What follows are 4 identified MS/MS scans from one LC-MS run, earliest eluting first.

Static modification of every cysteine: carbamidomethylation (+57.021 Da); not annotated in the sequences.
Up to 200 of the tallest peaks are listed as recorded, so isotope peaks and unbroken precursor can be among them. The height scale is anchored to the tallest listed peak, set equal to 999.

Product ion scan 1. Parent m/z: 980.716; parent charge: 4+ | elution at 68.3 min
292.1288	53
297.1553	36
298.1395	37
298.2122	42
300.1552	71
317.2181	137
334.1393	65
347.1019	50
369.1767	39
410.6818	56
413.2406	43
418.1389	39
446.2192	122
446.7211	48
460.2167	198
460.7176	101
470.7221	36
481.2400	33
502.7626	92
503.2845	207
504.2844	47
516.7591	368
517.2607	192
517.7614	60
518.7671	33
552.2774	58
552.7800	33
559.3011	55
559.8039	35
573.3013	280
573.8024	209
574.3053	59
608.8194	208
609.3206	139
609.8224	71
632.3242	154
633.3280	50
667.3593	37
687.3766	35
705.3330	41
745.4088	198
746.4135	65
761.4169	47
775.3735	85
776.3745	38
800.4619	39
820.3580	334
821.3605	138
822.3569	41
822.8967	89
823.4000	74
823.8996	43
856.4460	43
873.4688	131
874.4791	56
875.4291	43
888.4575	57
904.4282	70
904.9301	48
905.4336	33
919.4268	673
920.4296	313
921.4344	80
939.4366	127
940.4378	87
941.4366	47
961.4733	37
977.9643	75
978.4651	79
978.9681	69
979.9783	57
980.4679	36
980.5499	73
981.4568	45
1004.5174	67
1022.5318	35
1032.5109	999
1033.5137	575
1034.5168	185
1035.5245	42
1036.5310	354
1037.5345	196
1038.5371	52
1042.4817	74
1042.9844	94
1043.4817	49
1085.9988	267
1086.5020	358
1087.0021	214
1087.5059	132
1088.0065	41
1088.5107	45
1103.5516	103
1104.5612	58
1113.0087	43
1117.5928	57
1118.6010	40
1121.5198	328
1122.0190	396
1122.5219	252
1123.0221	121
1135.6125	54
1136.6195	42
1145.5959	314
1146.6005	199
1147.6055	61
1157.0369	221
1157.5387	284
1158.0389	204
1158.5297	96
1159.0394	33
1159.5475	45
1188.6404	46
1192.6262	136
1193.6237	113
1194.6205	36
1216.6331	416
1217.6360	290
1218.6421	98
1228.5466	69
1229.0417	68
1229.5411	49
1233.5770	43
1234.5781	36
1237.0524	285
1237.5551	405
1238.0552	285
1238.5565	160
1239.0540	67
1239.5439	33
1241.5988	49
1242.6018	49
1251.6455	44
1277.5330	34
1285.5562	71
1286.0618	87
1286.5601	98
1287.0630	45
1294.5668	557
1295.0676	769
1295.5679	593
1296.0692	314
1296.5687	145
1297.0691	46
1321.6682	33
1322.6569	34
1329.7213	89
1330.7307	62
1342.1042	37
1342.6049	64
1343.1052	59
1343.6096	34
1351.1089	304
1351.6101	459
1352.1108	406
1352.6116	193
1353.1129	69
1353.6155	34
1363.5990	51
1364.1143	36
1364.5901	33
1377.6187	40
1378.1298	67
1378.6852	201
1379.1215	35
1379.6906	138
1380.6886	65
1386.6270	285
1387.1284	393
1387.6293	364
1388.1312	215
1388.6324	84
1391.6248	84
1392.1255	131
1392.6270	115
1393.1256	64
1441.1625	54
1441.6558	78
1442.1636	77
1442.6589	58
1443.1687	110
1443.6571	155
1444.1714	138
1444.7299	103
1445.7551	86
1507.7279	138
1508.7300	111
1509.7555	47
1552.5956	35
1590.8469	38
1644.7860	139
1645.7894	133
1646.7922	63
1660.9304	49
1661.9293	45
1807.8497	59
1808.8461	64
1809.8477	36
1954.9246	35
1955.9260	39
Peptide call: AGYRAGEDVLLALDCAASEFYHEGEGVYQLEGEGLK via the M+3 peak, very strong, 99%
Fragment assignments:
317.2181 y3+
503.2845 y5+
632.3242 y6+
745.4088 y7+
873.4688 y8+
1036.5310 y9+
1192.6262 y11+
1321.6682 y12+
1378.6852 y13+
1507.7279 y14+
1644.7860 y15+
822.8967 y15++
1807.8497 y16+
904.4282 y16++
1954.9246 y17+
977.9643 y17++
1042.4817 y18++
1085.9988 y19++
1121.5198 y20++
1157.0369 y21++
1237.0524 y22++
1294.5668 y23++
1351.1089 y24++
1386.6270 y25++
292.1288 b3+
705.3330 b7+
820.3580 b8+
410.6818 b8++
919.4268 b9+
460.2167 b9++
1032.5109 b10+
516.7591 b10++
1145.5959 b11+
573.3013 b11++
1216.6331 b12+
608.8194 b12++
1329.7213 b13+
1391.6248 b26++
1441.1625 b27++
856.4460 y8-NH3+
1117.5928 y10-H2O+
559.3011 y10-H2O++
1113.0087 y20-NH3++
1228.5466 y22-NH3++
1285.5562 y23-H2O++
1342.1042 y24-H2O++
1377.6187 y25-H2O++
1004.5174 a10+
1188.6404 a12+
298.2122 internal LLA
300.1552 internal ALD
347.1019 internal DCA
413.2406 internal LALD
418.1389 internal DCAA
504.2844 internal VYQL
460.7176 b9++ M+1
517.2607 b10++ M+1
517.7614 b10++ M+2
559.8039 y10-H2O++ M+1
573.8024 b11++ M+1
574.3053 b11++ M+2
609.3206 b12++ M+1
609.8224 b12++ M+2
633.3280 y6+ M+1
746.4135 y7+ M+1
821.3605 b8+ M+1
822.3569 b8+ M+2
823.4000 y15++ M+1
823.8996 y15++ M+2
874.4791 y8+ M+1
904.9301 y16++ M+1
905.4336 y16++ M+2
920.4296 b9+ M+1
921.4344 b9+ M+2
978.4651 y17++ M+1
978.9681 y17++ M+2
1033.5137 b10+ M+1
1034.5168 b10+ M+2
1035.5245 b10+ M+3
1037.5345 y9+ M+1
1038.5371 y9+ M+2
1042.9844 y18++ M+1
1043.4817 y18++ M+2
1086.5020 y19++ M+1
1087.0021 y19++ M+2
1087.5059 y19++ M+3
1118.6010 y10-H2O+ M+1
1122.0190 y20++ M+1
1122.5219 y20++ M+2
1123.0221 y20++ M+3
1146.6005 b11+ M+1
1147.6055 b11+ M+2
1157.5387 y21++ M+1
1158.0389 y21++ M+2
1193.6237 y11+ M+1
1194.6205 y11+ M+2
1217.6360 b12+ M+1
1218.6421 b12+ M+2
1229.0417 y22-NH3++ M+1
1229.5411 y22-NH3++ M+2
1237.5551 y22++ M+1
1238.0552 y22++ M+2
1238.5565 y22++ M+3
1286.0618 y23-H2O++ M+1
1286.5601 y23-H2O++ M+2
1287.0630 y23-H2O++ M+3
1295.0676 y23++ M+1
1295.5679 y23++ M+2
1296.0692 y23++ M+3
1330.7307 b13+ M+1
1342.6049 y24-H2O++ M+1
1343.1052 y24-H2O++ M+2
1343.6096 y24-H2O++ M+3
1351.6101 y24++ M+1
1352.1108 y24++ M+2
1352.6116 y24++ M+3
1378.1298 y25-H2O++ M+1
1379.6906 y13+ M+1
1380.6886 y13+ M+2
1387.1284 y25++ M+1
1387.6293 y25++ M+2
1388.1312 y25++ M+3
1392.1255 b26++ M+1
1392.6270 b26++ M+2
1393.1256 b26++ M+3
1441.6558 b27++ M+1
1442.1636 b27++ M+2
1442.6589 b27++ M+3
1508.7300 y14+ M+1
1645.7894 y15+ M+1
1646.7922 y15+ M+2
1808.8461 y16+ M+1
1809.8477 y16+ M+2
1955.9260 y17+ M+1

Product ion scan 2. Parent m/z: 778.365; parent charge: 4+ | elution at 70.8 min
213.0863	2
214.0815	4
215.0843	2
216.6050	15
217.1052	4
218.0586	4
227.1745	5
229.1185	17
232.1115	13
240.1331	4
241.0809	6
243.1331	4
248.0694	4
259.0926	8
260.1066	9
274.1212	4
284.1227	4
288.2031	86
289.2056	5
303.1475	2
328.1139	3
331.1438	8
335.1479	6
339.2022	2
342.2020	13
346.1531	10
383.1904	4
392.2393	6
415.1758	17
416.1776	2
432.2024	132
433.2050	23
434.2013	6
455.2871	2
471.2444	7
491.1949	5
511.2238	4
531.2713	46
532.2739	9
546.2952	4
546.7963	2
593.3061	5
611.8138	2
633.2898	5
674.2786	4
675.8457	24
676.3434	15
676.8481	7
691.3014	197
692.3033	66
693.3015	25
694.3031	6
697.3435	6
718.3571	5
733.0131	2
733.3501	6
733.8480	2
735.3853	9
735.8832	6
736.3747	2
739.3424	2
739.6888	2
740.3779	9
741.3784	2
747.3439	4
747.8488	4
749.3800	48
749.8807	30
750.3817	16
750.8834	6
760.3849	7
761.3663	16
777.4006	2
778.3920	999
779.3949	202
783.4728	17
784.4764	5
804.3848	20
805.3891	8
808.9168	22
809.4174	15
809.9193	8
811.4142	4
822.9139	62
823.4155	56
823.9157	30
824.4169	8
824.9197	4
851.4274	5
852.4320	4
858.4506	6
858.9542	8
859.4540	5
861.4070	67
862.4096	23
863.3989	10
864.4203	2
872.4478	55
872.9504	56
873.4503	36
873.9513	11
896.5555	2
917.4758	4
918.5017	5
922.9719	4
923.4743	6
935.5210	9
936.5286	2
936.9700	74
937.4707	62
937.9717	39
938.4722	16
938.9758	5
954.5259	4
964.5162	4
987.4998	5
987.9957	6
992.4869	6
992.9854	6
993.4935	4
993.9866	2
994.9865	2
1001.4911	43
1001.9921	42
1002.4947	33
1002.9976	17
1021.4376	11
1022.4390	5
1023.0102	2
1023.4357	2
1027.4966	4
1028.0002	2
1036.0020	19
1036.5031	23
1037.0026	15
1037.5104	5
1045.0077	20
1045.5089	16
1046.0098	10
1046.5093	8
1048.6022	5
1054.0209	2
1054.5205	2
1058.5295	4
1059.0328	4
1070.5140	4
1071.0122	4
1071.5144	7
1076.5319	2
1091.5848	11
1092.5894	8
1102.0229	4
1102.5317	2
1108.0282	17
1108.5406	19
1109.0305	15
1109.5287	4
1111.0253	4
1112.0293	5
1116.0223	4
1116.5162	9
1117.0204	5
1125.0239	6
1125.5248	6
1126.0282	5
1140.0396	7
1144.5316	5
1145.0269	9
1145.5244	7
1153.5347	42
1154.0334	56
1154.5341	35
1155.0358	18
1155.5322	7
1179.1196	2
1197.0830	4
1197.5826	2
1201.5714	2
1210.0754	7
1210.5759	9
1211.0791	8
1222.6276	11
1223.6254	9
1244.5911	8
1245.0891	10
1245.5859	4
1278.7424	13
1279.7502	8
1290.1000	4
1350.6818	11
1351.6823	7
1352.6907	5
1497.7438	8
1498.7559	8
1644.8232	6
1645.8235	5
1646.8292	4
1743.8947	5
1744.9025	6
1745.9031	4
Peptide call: DLLEIVRDHMQFFVEESCGICVPCR via the M+1 peak, very strong, 99%
Fragment assignments:
335.1479 y2+
432.2024 y3+
216.6050 y3++
531.2713 y4+
691.3014 y5+
346.1531 y5++
804.3848 y6+
861.4070 y7+
1021.4376 y8+
511.2238 y8++
229.1185 b2+
342.2020 b3+
471.2444 b4+
954.5259 b8+
1091.5848 b9+
546.2952 b9++
1222.6276 b10+
611.8138 b10++
1350.6818 b11+
675.8457 b11++
1497.7438 b12+
749.3800 b12++
1644.8232 b13+
822.9139 b13++
1743.8947 b14+
872.4478 b14++
936.9700 b15++
1001.4911 b16++
1045.0077 b17++
1125.0239 b18++
1153.5347 b19++
1210.0754 b20++
1290.1000 b21++
415.1758 y3-NH3+
674.2786 y5-NH3+
740.3779 b12-H2O++
992.4869 b16-H2O++
1036.0020 b17-H2O++
1116.0223 b18-H2O++
1116.5162 b18-NH3++
1144.5316 b19-H2O++
1145.0269 b19-NH3++
1201.5714 b20-NH3++
218.0586 internal CG
227.1745 internal LL
232.1115 internal MQ-CO
241.0809 internal EE-H2O
243.1331 internal LE
248.0694 internal SC
259.0926 internal EE
260.1066 internal MQ
274.1212 internal IC
331.1438 internal CGI
455.2871 internal LEIV
217.1052 y3++ M+1
416.1776 y3-NH3+ M+1
433.2050 y3+ M+1
532.2739 y4+ M+1
546.7963 b9++ M+1
676.3434 b11++ M+1
676.8481 b11++ M+2
692.3033 y5+ M+1
693.3015 y5+ M+2
694.3031 y5+ M+3
749.8807 b12++ M+1
750.3817 b12++ M+2
750.8834 b12++ M+3
805.3891 y6+ M+1
823.4155 b13++ M+1
823.9157 b13++ M+2
824.4169 b13++ M+3
862.4096 y7+ M+1
872.9504 b14++ M+1
873.4503 b14++ M+2
873.9513 b14++ M+3
937.4707 b15++ M+1
937.9717 b15++ M+2
938.4722 b15++ M+3
992.9854 b16-H2O++ M+1
993.4935 b16-H2O++ M+2
993.9866 b16-H2O++ M+3
1001.9921 b16++ M+1
1002.4947 b16++ M+2
1002.9976 b16++ M+3
1022.4390 y8+ M+1
1023.4357 y8+ M+2
1036.5031 b17-H2O++ M+1
1037.0026 b17-H2O++ M+2
1037.5104 b17-H2O++ M+3
1045.5089 b17++ M+1
1046.0098 b17++ M+2
1046.5093 b17++ M+3
1092.5894 b9+ M+1
1117.0204 b18-NH3++ M+1
1125.5248 b18++ M+1
1126.0282 b18++ M+2
1145.5244 b19-NH3++ M+1
1154.0334 b19++ M+1
1154.5341 b19++ M+2
1155.0358 b19++ M+3
1210.5759 b20++ M+1
1211.0791 b20++ M+2
1223.6254 b10+ M+1
1351.6823 b11+ M+1
1352.6907 b11+ M+2
1498.7559 b12+ M+1
1645.8235 b13+ M+1
1646.8292 b13+ M+2
1744.9025 b14+ M+1
1745.9031 b14+ M+2

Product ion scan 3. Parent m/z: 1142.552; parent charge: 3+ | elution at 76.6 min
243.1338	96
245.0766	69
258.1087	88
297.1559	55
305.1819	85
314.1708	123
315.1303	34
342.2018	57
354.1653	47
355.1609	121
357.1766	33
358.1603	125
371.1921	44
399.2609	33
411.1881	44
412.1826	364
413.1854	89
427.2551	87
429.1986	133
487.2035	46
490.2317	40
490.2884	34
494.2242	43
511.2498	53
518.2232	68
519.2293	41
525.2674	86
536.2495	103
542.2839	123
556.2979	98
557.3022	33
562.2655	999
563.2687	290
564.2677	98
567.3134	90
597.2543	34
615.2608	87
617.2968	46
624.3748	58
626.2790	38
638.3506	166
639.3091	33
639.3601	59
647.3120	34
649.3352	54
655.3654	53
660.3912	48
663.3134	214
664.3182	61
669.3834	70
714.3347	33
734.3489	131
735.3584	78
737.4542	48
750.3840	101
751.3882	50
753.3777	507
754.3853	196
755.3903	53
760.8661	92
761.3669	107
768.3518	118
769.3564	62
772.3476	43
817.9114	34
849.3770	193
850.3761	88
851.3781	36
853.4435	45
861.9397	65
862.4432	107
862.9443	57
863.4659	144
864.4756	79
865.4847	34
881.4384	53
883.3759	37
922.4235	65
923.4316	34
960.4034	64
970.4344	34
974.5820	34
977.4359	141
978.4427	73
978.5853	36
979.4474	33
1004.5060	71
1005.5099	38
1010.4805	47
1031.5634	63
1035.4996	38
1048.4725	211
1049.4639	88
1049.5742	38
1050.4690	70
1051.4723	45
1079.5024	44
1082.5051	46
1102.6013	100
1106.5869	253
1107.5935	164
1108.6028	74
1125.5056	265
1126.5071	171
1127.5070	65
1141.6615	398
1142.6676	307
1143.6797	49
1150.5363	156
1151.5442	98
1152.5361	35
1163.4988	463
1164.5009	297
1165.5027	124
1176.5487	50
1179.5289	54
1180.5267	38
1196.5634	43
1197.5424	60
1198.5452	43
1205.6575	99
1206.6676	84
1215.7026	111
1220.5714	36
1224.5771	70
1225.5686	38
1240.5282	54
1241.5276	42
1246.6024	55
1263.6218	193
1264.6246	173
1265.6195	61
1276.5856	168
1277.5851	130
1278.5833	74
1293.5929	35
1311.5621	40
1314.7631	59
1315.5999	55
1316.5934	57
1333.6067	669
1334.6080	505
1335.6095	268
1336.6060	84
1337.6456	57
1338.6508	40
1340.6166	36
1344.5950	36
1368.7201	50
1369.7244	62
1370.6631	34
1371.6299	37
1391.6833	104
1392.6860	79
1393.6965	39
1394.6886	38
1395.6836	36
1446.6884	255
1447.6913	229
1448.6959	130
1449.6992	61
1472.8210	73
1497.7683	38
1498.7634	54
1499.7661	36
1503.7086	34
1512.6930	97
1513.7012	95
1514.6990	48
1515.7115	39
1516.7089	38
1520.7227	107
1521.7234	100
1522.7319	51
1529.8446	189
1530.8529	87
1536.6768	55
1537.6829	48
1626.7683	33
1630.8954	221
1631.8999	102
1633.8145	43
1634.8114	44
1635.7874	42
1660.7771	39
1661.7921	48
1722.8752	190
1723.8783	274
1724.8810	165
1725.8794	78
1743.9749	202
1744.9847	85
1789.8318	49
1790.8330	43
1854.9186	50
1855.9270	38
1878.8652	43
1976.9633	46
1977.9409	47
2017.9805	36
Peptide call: IDLPQADPDNAIQEIEDVIGIDAQDATPCSAK via the M+3 peak, very strong, 99%
Fragment assignments:
305.1819 y3+
562.2655 y5+
663.3134 y6+
734.3489 y7+
849.3770 y8+
977.4359 y9+
1048.4725 y10+
1163.4988 y11+
1276.5856 y12+
1333.6067 y13+
1446.6884 y14+
1660.7771 y16+
1789.8318 y17+
342.2018 b3+
567.3134 b5+
638.3506 b6+
753.3777 b7+
1079.5024 b10+
1150.5363 b11+
1263.6218 b12+
1391.6833 b13+
1520.7227 b14+
1633.8145 b15+
960.4034 y9-NH3+
1315.5999 y13-H2O+
1246.6024 b12-NH3+
1503.7086 b14-NH3+
243.1338 internal EI
245.0766 internal ED
258.1087 internal QE
297.1559 internal PQA
315.1303 internal QAD
357.1766 internal GIDA
358.1603 internal IED
371.1921 internal IQE
412.1826 internal PQAD
487.2035 internal EIED
511.2498 internal PDNAI
639.3091 internal PDNAIQ
413.1854 internal PQAD M+1
563.2687 y5+ M+1
564.2677 y5+ M+2
639.3601 b6+ M+1
664.3182 y6+ M+1
735.3584 y7+ M+1
754.3853 b7+ M+1
755.3903 b7+ M+2
850.3761 y8+ M+1
851.3781 y8+ M+2
978.4427 y9+ M+1
979.4474 y9+ M+2
1151.5442 b11+ M+1
1164.5009 y11+ M+1
1165.5027 y11+ M+2
1264.6246 b12+ M+1
1265.6195 b12+ M+2
1277.5851 y12+ M+1
1278.5833 y12+ M+2
1316.5934 y13-H2O+ M+1
1334.6080 y13+ M+1
1335.6095 y13+ M+2
1336.6060 y13+ M+3
1392.6860 b13+ M+1
1393.6965 b13+ M+2
1394.6886 b13+ M+3
1447.6913 y14+ M+1
1448.6959 y14+ M+2
1449.6992 y14+ M+3
1521.7234 b14+ M+1
1522.7319 b14+ M+2
1634.8114 b15+ M+1
1661.7921 y16+ M+1
1790.8330 y17+ M+1

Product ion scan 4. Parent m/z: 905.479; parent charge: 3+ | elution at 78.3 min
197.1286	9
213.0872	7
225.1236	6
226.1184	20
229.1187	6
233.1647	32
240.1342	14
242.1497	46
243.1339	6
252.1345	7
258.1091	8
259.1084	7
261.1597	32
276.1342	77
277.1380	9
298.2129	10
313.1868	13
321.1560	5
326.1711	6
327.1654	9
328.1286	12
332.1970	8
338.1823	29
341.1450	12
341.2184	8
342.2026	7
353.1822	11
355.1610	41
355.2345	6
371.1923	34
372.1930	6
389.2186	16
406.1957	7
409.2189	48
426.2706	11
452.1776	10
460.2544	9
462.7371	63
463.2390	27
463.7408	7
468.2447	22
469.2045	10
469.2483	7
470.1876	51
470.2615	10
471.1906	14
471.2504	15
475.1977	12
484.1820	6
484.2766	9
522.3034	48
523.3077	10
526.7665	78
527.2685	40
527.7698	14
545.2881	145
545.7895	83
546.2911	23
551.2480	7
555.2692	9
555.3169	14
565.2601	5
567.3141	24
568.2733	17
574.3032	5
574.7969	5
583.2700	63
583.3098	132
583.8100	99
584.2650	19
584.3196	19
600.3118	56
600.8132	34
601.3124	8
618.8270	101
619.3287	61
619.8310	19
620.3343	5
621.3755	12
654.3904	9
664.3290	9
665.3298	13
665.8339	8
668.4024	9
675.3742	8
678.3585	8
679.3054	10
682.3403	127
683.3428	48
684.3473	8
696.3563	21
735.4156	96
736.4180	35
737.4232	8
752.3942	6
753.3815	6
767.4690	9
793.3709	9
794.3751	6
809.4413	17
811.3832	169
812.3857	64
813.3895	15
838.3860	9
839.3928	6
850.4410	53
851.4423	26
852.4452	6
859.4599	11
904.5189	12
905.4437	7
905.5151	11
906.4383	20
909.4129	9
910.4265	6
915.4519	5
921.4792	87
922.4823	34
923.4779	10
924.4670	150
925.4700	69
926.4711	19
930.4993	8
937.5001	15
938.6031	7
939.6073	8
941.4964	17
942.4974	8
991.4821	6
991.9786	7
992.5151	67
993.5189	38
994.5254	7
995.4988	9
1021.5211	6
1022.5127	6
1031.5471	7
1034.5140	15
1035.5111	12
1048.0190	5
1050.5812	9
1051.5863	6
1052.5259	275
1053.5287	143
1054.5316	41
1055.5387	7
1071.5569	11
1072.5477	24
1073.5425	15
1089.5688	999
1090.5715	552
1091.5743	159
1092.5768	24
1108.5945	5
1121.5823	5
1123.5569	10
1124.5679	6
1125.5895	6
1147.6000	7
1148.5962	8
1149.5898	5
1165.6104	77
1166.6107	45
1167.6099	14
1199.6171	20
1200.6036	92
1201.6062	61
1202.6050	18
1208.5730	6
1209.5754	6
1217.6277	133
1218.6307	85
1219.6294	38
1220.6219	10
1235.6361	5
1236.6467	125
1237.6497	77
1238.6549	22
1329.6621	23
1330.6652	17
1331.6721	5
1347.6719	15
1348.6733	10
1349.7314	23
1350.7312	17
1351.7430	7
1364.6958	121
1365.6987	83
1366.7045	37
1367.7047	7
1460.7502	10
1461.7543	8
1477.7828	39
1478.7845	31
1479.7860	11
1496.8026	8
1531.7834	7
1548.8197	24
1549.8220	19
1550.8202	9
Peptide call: DPQELVELQIALFQPAADNVLAYR via the M+1 peak, strong, 95%
Fragment assignments:
338.1823 y2+
409.2189 y3+
522.3034 y4+
621.3755 y5+
735.4156 y6+
850.4410 y7+
921.4792 y8+
992.5151 y9+
1089.5688 y10+
545.2881 y10++
1217.6277 y11+
1364.6958 y12+
1477.7828 y13+
1548.8197 y14+
213.0872 b2+
341.1450 b3+
470.1876 b4+
583.2700 b5+
682.3403 b6+
811.3832 b7+
924.4670 b8+
1052.5259 b9+
1165.6104 b10+
1236.6467 b11+
1349.7314 b12+
1496.8026 b13+
321.1560 y2-NH3+
1071.5569 y10-H2O+
1072.5477 y10-NH3+
1199.6171 y11-H2O+
1200.6036 y11-NH3+
600.3118 y11-H2O++
1347.6719 y12-NH3+
1460.7502 y13-NH3+
1531.7834 y14-NH3+
452.1776 b4-H2O+
565.2601 b5-H2O+
664.3290 b6-H2O+
793.3709 b7-H2O+
1034.5140 b9-H2O+
1147.6000 b10-H2O+
225.1236 internal EL-H2O
226.1184 internal PQ
229.1187 internal VE
233.1647 internal LF-CO
240.1342 internal PAA
242.1497 internal LQ
243.1339 internal EL
258.1091 internal QE
261.1597 internal LF
276.1342 internal FQ
298.2129 internal IAL
313.1868 internal QIA
332.1970 internal ALF
342.2026 internal ELV
353.1822 internal QEL-H2O
355.1610 internal PQE
355.2345 internal LQI
371.1923 internal QEL
389.2186 internal LFQ
426.2706 internal LQIA
460.2544 internal ALFQ
468.2447 internal PQEL
469.2045 internal PAADN
470.2615 internal QELV
484.2766 internal ELQI
567.3141 internal PQELV
568.2733 internal PAADNV
696.3563 internal PQELVE
277.1380 internal FQ M+1
372.1930 internal QEL M+1
469.2483 internal PQEL M+1
471.1906 b4+ M+1
523.3077 y4+ M+1
545.7895 y10++ M+1
546.2911 y10++ M+2
600.8132 y11-H2O++ M+1
601.3124 y11-H2O++ M+2
665.3298 b6-H2O+ M+1
683.3428 b6+ M+1
684.3473 b6+ M+2
736.4180 y6+ M+1
737.4232 y6+ M+2
794.3751 b7-H2O+ M+1
812.3857 b7+ M+1
813.3895 b7+ M+2
851.4423 y7+ M+1
852.4452 y7+ M+2
922.4823 y8+ M+1
923.4779 y8+ M+2
925.4700 b8+ M+1
926.4711 b8+ M+2
993.5189 y9+ M+1
994.5254 y9+ M+2
1035.5111 b9-H2O+ M+1
1053.5287 b9+ M+1
1054.5316 b9+ M+2
1055.5387 b9+ M+3
1073.5425 y10-NH3+ M+1
1090.5715 y10+ M+1
1091.5743 y10+ M+2
1092.5768 y10+ M+3
1148.5962 b10-H2O+ M+1
1149.5898 b10-H2O+ M+2
1166.6107 b10+ M+1
1167.6099 b10+ M+2
1201.6062 y11-NH3+ M+1
1202.6050 y11-NH3+ M+2
1218.6307 y11+ M+1
1219.6294 y11+ M+2
1237.6497 b11+ M+1
1238.6549 b11+ M+2
1348.6733 y12-NH3+ M+1
1350.7312 b12+ M+1
1351.7430 b12+ M+2
1365.6987 y12+ M+1
1366.7045 y12+ M+2
1367.7047 y12+ M+3
1461.7543 y13-NH3+ M+1
1478.7845 y13+ M+1
1479.7860 y13+ M+2
1549.8220 y14+ M+1
1550.8202 y14+ M+2

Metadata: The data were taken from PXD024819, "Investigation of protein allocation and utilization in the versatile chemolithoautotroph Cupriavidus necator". The biological material was derived from Cupriavidus necator H16. The study asks how the chemolithoautotroph Cupriavidus necator H16 allocates its proteome across growth conditions. Cells were grown in chemostats limited by fructose, formate, succinate or ammonium, with the dilution (growth) rate raised stepwise from 0.05 to 0.25 per hour. Steady-state proteomes were quantified label-free and used to constrain a resource balance analysis model. Sample details: strain: H16 (DSM 428); genome: GCA_000009285.2; material: whole cells; setting: chemostat steady state; medium: minimal medium, ammonium limitation (fructose carbon source); dilution rate: 0.25 per hour. The protease used was trypsin. Fragmentation by HCD; spectra measured on Q Exactive HF.